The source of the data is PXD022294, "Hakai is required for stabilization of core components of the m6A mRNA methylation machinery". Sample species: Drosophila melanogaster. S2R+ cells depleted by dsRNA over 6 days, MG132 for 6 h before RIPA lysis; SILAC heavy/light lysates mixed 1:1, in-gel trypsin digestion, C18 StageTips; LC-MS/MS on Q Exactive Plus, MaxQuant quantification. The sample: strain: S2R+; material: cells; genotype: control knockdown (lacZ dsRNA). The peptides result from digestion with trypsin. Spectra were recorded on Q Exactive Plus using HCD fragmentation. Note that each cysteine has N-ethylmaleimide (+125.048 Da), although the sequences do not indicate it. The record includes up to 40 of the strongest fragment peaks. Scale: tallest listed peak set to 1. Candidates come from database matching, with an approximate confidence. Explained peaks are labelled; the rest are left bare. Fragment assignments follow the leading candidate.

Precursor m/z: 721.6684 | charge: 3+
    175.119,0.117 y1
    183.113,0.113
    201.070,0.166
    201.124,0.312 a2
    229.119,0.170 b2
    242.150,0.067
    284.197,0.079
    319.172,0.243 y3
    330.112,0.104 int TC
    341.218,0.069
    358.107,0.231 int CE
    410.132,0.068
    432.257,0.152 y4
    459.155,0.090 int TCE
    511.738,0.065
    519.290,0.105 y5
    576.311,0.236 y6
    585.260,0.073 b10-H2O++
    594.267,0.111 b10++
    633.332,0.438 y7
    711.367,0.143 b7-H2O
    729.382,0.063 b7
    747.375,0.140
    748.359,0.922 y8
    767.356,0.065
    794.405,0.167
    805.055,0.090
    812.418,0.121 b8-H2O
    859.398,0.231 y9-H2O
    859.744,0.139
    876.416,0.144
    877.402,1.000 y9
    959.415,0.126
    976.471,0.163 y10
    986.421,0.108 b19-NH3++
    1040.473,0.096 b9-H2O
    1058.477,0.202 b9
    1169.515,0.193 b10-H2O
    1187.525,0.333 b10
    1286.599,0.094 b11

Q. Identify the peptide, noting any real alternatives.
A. {"EVGKDSLTCEVEN(deam)GGSLGSR": 0.98}

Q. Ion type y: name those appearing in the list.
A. y1, y3, y4, y5, y6, y7, y8, y9 and y10.

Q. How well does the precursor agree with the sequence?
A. The theoretical m/z is 721.6672, which gives an error of +1.7 ppm.

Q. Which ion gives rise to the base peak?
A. The ion observed at m/z 877.402 is y9. It represents the last 9 residues (ENGGSLGSR), charge 1+.